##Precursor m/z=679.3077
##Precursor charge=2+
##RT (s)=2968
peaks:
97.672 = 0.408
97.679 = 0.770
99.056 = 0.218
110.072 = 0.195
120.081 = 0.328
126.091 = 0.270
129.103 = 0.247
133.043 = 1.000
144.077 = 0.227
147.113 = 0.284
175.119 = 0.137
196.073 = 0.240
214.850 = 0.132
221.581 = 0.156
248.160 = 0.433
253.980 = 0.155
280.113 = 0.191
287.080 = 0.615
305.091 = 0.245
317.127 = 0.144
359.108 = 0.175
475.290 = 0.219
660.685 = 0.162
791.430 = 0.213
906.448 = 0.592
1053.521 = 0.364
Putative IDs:
#1 GSC[+57.0215]FDTSQQVTK 0.99
Chemical formula: C55H88N16O22S
Mass error: +2.1 ppm
Backbone bonds with an ion: 6 of 11
Species: Leishmania tarentolae
Precursor neutral mass: 1356.601 Da
Fragment assignments:
F immonium	120.081
y1-H2O	129.103
C(cam) immonium	133.043
y1	147.113
y2	248.160
b3-H2O	287.080
b3	305.091
y4	475.290
y7	791.430
y8	906.448
y9	1053.521

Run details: The study's record names Leishmania tarentolae and Trypanosoma cruzi cruzi. The digesting enzyme was trypsin. Precursors were fragmented using HCD; instrument: Q Exactive.